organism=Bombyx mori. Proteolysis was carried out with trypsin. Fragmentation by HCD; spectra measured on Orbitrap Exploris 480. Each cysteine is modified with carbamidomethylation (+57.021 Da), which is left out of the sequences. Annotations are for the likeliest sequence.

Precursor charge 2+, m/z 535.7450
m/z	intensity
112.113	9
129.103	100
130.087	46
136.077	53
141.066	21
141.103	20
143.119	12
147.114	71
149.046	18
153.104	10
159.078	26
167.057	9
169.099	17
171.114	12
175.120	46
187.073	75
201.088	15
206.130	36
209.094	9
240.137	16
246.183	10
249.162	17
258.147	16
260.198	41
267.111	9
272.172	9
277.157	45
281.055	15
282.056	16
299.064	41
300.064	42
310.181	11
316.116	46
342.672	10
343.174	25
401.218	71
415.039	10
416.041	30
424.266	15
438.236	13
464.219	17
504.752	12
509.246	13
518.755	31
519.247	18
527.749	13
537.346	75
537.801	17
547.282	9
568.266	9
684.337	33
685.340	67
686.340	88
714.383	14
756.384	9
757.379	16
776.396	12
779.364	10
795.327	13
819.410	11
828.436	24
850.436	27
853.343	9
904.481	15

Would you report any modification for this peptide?
Modifications to report: none.

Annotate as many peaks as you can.
175.120 -> y(1) +R; 401.218 -> y(3) +PE; 684.337 -> y(6) +PAD; 342.672 -> y(6)^2; 187.073 -> b(2) +AD; 316.116 -> b(3) +E; 159.078 -> a(2)

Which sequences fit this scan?
ADEAPADPER
Estimated confidence: 0.98